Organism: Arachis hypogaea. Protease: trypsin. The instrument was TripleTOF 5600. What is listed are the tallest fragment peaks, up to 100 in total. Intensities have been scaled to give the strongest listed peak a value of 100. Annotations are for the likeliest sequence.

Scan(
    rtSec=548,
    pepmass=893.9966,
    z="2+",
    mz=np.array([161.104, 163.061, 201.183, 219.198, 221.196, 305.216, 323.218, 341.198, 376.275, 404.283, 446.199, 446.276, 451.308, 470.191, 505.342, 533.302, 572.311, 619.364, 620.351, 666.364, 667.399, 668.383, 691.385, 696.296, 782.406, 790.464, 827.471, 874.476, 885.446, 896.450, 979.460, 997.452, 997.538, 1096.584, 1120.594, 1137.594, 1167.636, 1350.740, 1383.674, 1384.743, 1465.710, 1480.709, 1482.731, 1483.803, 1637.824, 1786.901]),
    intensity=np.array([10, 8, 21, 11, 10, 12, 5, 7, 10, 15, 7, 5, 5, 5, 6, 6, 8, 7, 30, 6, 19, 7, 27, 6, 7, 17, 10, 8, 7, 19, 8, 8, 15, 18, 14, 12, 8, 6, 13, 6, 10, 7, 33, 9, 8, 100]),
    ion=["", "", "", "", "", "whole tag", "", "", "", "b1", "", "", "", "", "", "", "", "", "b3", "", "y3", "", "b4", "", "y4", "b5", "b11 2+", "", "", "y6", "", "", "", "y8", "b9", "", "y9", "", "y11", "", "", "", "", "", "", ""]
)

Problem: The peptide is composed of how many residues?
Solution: 12 amino acid residues.

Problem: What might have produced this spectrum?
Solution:
1. [iTRAQ8plex]-VTDAVTGGDK[iTRAQ8plex]TD: firm

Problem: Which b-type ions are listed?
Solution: b1, b3, b4, b5, b9 and b11.

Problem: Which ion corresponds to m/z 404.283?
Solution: m/z 404.283: b1, the first residue (V), charge 1+.

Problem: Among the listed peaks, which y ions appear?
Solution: y3, y4, y6, y8, y9 and y11.

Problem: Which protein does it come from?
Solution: Uncharacterized protein (DS421_19g665770, A0A6B9VBK0), residues 144 to 155.